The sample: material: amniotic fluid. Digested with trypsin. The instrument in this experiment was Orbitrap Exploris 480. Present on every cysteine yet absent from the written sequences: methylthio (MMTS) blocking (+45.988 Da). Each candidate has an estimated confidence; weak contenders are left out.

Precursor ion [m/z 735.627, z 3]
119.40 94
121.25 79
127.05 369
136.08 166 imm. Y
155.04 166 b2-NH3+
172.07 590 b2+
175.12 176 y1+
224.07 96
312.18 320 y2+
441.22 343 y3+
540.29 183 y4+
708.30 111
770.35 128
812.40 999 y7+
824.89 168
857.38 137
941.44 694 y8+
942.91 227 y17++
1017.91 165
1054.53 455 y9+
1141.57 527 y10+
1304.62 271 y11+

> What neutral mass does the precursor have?
The value is 2203.859 Da, the product of (m/z − 1.00728) and 3.

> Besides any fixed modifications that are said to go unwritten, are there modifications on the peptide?
Yes, report oxidation on M9.

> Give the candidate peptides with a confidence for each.
GNCGDSSSM(ox)YSLEGNTVEHR (99%)

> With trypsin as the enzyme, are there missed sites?
No site was missed.

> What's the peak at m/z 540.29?
You are looking at y4+ at m/z 540.29, which corresponds to the last 4 residues (VEHR), charge 1+.

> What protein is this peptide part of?
Mucin-5AC (MUC5AC, P98088), residues 5559 to 5578.